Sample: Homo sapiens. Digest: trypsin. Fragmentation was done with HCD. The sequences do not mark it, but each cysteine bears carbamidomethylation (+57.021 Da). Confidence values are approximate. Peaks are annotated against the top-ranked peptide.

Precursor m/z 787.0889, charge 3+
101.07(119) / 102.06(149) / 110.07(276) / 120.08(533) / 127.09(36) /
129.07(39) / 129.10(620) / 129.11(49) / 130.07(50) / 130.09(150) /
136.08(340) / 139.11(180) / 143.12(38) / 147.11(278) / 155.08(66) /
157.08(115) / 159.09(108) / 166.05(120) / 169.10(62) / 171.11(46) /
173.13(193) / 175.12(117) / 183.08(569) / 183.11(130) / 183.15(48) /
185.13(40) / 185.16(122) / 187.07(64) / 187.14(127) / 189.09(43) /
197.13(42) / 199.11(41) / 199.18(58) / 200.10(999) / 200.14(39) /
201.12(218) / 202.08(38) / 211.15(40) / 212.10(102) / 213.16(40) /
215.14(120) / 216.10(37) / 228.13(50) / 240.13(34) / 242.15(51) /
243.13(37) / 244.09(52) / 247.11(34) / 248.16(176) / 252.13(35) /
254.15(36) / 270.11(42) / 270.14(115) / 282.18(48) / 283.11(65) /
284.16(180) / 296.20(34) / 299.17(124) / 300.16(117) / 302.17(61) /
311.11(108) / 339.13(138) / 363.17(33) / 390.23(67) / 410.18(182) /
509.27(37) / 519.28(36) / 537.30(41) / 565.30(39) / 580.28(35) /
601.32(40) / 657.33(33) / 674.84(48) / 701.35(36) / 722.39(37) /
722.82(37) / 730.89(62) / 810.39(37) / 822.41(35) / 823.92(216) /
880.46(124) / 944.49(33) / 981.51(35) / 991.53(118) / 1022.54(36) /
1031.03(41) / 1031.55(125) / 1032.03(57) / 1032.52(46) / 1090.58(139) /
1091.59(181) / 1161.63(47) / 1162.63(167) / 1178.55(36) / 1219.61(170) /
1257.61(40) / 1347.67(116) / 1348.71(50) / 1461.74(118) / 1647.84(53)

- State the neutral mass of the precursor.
  2358.245 Da = 3 × (m/z − 1.00728).

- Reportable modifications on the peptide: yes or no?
  No.

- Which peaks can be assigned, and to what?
  147.11 -> y1, 248.16 -> y2, 390.23 -> y4, 519.28 -> y5, 1090.58 -> y10, 1219.61 -> y11, 1347.67 -> y12, 730.89 -> y13^2+, 823.92 -> y15^2+, 880.46 -> y16^2+, 1031.03 -> y19^2+, 200.10 -> b2, 299.17 -> b3, 129.10 -> y1-H2O, 130.09 -> y1-NH3, 302.17 -> y3-NH3, 601.32 -> y11-H2O^2+, 722.39 -> y13-NH3^2+, 1022.54 -> y19-NH3^2+, 183.08 -> b2-NH3, 300.16 -> int. LGE, 101.07 -> immonium Q, 102.06 -> immonium E, 129.11 -> immonium R, 1091.59 -> y10 isotope

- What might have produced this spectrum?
  AQVTSLLGELQESQSRLEAATK
ID confidence: very strong, 99%

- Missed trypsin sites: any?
  The peptide has 1, after R16.

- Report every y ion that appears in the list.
  y1, y2, y4, y5, y10, y11, y12, y13, y15, y16 and y19.